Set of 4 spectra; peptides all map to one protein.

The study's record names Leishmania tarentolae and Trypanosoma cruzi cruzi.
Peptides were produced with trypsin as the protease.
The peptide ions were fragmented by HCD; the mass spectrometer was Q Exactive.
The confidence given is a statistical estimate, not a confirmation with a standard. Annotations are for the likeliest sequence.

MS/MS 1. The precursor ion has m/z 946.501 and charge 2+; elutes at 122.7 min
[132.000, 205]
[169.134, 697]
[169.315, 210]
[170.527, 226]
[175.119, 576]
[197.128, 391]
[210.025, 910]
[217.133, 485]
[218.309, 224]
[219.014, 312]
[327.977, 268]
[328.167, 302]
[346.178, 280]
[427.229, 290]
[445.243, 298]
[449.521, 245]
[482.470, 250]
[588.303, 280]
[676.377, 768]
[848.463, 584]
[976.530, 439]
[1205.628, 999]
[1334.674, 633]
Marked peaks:
* 175.119 = y1
* 676.377 = y6
* 848.463 = y8
* 976.530 = y9
* 1205.628 = y11
* 1334.674 = y12
* 197.128 = b2
* 445.243 = b4
* 427.229 = b4-H2O
* 169.134 = a2
* 328.167 = internal PFT-H2O
* 346.178 = internal PFT
* 588.303 = internal PFTLE
Putative peptide: VPFTLETQQTAPFSAVR
Est. probability: 99%

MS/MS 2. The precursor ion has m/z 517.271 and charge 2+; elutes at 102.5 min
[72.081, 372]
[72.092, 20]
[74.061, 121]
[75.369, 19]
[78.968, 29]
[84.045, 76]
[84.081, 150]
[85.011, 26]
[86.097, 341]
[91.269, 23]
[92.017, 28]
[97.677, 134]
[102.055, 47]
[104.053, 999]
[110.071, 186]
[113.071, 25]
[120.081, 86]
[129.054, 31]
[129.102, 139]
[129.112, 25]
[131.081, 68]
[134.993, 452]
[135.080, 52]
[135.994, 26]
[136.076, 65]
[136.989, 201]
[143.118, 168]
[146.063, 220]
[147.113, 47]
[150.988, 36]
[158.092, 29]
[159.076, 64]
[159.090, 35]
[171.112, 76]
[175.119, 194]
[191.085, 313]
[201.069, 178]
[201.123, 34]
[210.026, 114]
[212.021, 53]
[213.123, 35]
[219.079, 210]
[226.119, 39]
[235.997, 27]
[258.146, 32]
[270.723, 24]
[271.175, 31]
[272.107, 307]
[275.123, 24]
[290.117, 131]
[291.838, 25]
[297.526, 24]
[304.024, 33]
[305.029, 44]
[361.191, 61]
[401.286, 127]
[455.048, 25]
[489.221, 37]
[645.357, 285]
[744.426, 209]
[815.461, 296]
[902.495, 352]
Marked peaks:
* 175.119 = y1
* 401.286 = y3
* 645.357 = y5
* 744.426 = y6
* 815.461 = y7
* 902.495 = y8
* 219.079 = b2
* 290.117 = b3
* 158.092 = y1-NH3
* 271.175 = y2-NH3
* 201.069 = b2-H2O
* 272.107 = b3-H2O
* 191.085 = a2
* 131.081 = internal SA-CO
* 143.118 = internal AV-CO
* 159.076 = internal SA
* 171.112 = internal AV
* 258.146 = internal SAV
* 72.081 = V immonium
* 84.045 = E-H2O immonium
* 86.097 = L/I immonium
* 102.055 = E immonium
* 104.053 = M immonium
* 129.112 = R immonium
Putative peptide: MSAVEDLLR
Est. probability: 99%

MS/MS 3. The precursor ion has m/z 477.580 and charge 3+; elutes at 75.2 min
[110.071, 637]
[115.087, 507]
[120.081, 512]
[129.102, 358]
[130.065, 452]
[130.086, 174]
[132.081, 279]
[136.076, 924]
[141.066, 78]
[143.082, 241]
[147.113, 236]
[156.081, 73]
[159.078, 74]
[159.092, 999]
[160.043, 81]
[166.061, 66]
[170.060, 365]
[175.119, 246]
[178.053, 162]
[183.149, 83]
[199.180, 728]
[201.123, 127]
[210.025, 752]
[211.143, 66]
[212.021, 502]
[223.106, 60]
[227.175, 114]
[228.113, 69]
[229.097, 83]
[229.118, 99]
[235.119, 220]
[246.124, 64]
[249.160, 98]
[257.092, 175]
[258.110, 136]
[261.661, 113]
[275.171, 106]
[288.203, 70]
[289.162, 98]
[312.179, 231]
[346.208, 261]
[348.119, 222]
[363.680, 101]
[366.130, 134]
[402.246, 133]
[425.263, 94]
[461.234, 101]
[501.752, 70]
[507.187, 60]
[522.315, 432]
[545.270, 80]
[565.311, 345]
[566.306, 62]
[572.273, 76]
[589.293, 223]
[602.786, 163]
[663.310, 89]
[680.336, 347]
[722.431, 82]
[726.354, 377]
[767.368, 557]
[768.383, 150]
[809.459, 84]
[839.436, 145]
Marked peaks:
* 147.113 = y1
* 275.171 = y3
* 346.208 = y4
* 461.234 = y5
* 589.293 = y6
* 726.354 = y7
* 363.680 = y7++
* 839.436 = y8
* 501.752 = y9++
* 545.270 = y10++
* 602.786 = y11++
* 227.175 = b2
* 129.102 = y1-H2O
* 130.086 = y1-NH3
* 201.123 = y2-NH3
* 199.180 = a2
* 348.119 = internal DSY-H2O
* 366.130 = internal DSY
* 110.071 = H immonium
* 136.076 = Y immonium
Putative peptide: LLDSYLHQDAGAK
Est. probability: 99%

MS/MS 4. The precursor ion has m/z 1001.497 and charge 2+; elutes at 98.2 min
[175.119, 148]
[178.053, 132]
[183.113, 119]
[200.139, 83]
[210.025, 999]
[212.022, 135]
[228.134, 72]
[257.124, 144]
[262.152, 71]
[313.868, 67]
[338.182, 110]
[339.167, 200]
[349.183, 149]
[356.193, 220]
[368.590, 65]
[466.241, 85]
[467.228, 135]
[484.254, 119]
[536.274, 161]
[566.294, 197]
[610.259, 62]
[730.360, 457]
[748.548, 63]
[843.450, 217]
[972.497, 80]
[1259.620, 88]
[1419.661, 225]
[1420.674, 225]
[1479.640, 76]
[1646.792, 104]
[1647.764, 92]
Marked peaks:
* 175.119 = y1
* 262.152 = y2
* 349.183 = y3
* 730.360 = y6
* 843.450 = y7
* 972.497 = y8
* 1259.620 = y11
* 1419.661 = y12
* 1646.792 = y14
* 228.134 = b2
* 356.193 = b3
* 484.254 = b4
* 338.182 = b3-H2O
* 339.167 = b3-NH3
* 466.241 = b4-H2O
* 467.228 = b4-NH3
* 566.294 = b5-NH3
* 200.139 = a2
* 257.124 = internal QQ
* 1420.674 = y12 M+1
Putative peptide: QVQQVC(cam)SSLELPFHSSR
Est. probability: 99%

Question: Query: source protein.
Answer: Dead-boc ATP-dependent (RNA) helicase (LtaPh_1102000, A0A640KBW7, Leishmania tarentolae).

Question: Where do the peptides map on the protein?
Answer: LLDSYLHQDAGAK (76-88), VPFTLETQQTAPFSAVR (494-510), QVQQVCSSLELPFHSSR (607-623), MSAVEDLLR (624-632).

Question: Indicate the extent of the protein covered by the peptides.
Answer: 56 of 656 residues (9%).